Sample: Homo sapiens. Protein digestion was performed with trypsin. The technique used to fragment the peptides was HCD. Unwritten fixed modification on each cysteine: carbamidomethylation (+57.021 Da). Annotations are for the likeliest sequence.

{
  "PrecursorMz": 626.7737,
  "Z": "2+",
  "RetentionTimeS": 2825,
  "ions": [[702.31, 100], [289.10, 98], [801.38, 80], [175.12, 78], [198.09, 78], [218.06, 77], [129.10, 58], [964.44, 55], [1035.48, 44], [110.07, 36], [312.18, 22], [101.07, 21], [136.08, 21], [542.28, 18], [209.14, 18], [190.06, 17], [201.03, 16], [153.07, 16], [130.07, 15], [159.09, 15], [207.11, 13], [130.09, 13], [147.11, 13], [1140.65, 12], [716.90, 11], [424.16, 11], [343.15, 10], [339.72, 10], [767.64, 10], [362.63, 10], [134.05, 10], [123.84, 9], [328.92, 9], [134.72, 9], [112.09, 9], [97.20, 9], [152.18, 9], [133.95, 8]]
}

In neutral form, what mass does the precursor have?
Subtract 1.00728 from the m/z and multiply the result by 2: 1251.533 Da.

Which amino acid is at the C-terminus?
R (arginine).

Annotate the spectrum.
- 110.07: H immonium
- 112.09: R-NH3 immonium
- 136.08: Y immonium
- 175.12: y1
- 190.06: a2
- 218.06: b2
- 289.10: b3
- 312.18: y2
- 343.15: y5-NH3 2+
- 542.28: y4
- 702.31: y5
- 801.38: y6
- 964.44: y7
- 1035.48: y8

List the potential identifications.
GCAYVCMVHR 99%

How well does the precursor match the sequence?
From the calculated m/z, 626.7728, an error of +1.4 ppm follows.